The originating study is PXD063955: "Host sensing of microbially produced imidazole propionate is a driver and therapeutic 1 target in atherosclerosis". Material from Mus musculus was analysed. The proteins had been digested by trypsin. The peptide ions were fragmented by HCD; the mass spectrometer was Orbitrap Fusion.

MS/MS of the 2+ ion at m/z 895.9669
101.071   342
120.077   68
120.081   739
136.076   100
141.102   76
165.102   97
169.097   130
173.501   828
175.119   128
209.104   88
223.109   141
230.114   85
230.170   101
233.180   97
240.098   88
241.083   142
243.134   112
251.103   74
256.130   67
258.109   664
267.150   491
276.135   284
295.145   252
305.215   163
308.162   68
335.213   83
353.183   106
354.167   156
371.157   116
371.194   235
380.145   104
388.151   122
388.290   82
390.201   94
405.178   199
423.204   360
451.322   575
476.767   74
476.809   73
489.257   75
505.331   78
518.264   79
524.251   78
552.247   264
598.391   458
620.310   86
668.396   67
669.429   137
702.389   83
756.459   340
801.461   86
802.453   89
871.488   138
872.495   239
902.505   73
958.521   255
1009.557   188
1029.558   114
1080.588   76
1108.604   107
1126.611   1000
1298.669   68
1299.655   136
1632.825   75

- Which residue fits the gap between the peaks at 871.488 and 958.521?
  The difference is 87.033, which corresponds to serine (S), residue mass 87.032.

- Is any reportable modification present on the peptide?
  Yes, the peptide is modified: a TMTpro tag on K13.

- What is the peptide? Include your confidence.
  FFQELPASDSAFK[TMTpro]
P(correct): 0.99

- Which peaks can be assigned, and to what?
  451.322 = y1; 598.391 = y2; 669.429 = y3; 756.459 = y4; 871.488 = y5; 958.521 = y6; 1029.558 = y7; 1126.611 = y8; 295.145 = b2; 423.204 = b3; 552.247 = b4; 1108.604 = y8-H2O; 267.150 = a2; 524.251 = a4; 141.102 = internal PA-CO; 169.097 = internal PA; 230.114 = internal QE-CO; 240.098 = internal QE-H2O; 243.134 = internal EL; 256.130 = internal PAS; 258.109 = internal QE; 276.135 = internal FQ; 353.183 = internal QEL-H2O; 371.157 = internal PASD; 371.194 = internal QEL; 405.178 = internal FQE; 518.264 = internal FQEL; 101.071 = immonium Q; 120.081 = immonium F; 305.215 = intact tag

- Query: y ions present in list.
  y1, y2, y3, y4, y5, y6, y7 and y8.